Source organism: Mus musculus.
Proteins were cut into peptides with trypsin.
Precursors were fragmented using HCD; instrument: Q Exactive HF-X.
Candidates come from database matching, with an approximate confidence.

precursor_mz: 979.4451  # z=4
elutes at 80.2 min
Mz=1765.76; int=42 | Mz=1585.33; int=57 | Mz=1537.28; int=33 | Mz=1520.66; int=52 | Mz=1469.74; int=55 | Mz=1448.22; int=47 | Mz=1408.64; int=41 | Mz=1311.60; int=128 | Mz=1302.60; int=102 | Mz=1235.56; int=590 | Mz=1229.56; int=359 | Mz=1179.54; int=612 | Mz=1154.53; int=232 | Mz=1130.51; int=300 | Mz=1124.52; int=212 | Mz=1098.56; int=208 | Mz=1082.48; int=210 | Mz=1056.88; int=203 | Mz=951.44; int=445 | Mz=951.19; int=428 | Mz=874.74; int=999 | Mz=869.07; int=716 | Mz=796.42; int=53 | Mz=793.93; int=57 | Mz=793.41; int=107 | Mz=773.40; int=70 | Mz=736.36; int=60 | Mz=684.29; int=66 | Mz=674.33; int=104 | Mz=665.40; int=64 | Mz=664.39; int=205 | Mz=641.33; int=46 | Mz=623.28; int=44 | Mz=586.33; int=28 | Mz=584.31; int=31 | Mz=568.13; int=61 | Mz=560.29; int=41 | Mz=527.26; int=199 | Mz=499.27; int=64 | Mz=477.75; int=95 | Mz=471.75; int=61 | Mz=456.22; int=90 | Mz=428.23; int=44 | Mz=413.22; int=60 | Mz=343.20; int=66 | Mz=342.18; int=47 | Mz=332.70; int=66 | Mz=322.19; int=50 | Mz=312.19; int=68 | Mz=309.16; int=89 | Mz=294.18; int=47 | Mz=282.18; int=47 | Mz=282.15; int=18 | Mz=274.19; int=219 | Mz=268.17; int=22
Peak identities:
664.39  y5+
332.70  y5++
471.75  y7++
1311.60  y22++
874.74  y22+++
309.16  b4+
456.22  b5+
527.26  b6+
674.33  b7+
773.40  b8+
1302.60  y22-H2O++
428.23  a5+
499.27  a6+
342.18  internal PPF
413.22  internal PPFA
560.29  internal PPFAF
684.29  internal PRDAED
Best match: GGPPFAFVEFEDPRDAEDAVYGRDGYDYDGYRLR (weak, 60%)
Precursor neutral mass: 3913.751 Da